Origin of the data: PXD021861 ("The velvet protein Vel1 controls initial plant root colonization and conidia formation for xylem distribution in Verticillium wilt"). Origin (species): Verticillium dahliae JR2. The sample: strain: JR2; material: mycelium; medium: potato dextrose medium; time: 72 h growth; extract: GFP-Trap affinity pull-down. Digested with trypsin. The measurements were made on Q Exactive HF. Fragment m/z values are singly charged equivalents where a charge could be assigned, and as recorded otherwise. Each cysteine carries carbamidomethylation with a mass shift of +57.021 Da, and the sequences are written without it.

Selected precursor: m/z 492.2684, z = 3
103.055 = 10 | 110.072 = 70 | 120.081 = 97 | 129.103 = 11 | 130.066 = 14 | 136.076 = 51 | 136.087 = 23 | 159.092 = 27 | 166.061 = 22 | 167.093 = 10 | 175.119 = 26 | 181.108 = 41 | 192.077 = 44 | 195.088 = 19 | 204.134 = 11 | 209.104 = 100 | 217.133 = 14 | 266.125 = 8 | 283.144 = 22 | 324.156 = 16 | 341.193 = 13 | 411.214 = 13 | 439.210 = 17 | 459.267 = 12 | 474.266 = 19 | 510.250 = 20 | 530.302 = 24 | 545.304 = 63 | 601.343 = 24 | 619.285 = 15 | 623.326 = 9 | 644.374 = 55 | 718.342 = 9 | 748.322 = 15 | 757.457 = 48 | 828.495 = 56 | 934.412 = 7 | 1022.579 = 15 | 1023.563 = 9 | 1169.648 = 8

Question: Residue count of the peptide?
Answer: Residues: 14.

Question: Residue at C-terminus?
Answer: Arginine (R).

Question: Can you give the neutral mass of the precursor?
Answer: Evaluating 3 × (m/z − 1.00728) gives 1473.783 Da.

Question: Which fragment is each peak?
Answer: immonium H = 110.072, immonium F = 120.081, int GH-CO = 167.093, y1 = 175.119, a2 = 181.108, int GH = 195.088, b2 = 209.104, int GHA = 266.125, b6++ = 324.156, int HPFG = 439.210, y4 = 474.266, b5 = 510.250, y5 = 545.304, int PFGHAL = 623.326, y6 = 644.374, b7 = 718.342, y7 = 757.457, y8 = 828.495, y10 = 1022.579, y11 = 1169.648

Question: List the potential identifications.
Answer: AHPFGHALVAGIER, 99%

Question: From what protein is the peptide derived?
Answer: 60S ribosomal protein L27 (BJF96_g5048, A0A2J8EWI2), residues 34 to 47.

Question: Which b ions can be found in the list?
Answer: b2, b5, b6 and b7.